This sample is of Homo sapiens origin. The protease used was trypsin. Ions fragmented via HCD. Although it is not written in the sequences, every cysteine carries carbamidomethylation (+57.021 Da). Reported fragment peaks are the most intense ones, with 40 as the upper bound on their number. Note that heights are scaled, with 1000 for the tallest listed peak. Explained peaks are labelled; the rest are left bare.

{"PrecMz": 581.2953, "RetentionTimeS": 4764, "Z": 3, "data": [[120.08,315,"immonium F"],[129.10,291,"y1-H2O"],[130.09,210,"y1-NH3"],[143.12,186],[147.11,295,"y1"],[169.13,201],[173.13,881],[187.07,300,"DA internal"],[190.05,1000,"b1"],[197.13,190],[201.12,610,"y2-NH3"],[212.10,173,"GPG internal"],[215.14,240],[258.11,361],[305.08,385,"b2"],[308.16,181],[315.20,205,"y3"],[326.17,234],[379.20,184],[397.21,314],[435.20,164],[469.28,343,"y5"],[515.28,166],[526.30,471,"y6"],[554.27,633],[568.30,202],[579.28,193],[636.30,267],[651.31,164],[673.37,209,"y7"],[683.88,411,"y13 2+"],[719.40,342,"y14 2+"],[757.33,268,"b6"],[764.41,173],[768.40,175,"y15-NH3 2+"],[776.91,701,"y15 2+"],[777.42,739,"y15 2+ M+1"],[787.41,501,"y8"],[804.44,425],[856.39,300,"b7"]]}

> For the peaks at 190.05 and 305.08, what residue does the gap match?
The gap amounts to 115.03; the matching residue is aspartate (D) at residue mass 115.03.

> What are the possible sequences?
[+42.0106]-M[+15.9949]DAPRQVVNFGPGPAK
Match confidence: high
Alternatives: none close